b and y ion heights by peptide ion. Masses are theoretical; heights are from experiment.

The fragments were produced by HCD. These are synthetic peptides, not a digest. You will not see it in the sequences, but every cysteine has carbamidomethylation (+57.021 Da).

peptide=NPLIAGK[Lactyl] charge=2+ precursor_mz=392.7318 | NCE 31
212.103   472 = b(2)
219.134   951 = y(1)
230.642   3 = y(4)^2
276.155   999 = y(2)
325.187   940 = b(3)
335.710   27 = y(6)^2
347.193   457 = y(3)
438.271   364 = b(4)
460.277   113 = y(4)
509.308   191 = b(5)
566.330   107 = b(6)
573.361   30 = y(5)
670.413   19 = y(6)

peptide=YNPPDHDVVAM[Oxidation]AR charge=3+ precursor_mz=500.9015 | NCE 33
175.119   188 = y(1)
232.618   10 = y(4)^2
246.156   48 = y(2)
278.114   286 = b(2)
282.152   9 = y(5)^2
393.191   51 = y(3)
457.729   178 = y(8)^2
464.229   314 = y(4)
515.243   63 = y(9)^2
554.757   94 = b(10)^2
563.297   285 = y(5)
563.769   427 = y(10)^2
612.296   999 = y(11)^2
662.365   166 = y(6)
669.317   61 = y(12)^2
777.392   170 = y(7)
914.451   117 = y(8)
1029.478   69 = y(9)
1126.531   74 = y(10)

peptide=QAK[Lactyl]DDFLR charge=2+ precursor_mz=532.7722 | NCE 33
175.119   569 = y(1)
200.103   48 = b(2)
288.203   121 = y(2)
400.219   20 = b(3)
433.224   75 = y(6)^2
435.271   279 = y(3)
468.743   10 = y(7)^2
550.298   297 = y(4)
665.325   623 = y(5)
865.441   999 = y(6)
936.479   114 = y(7)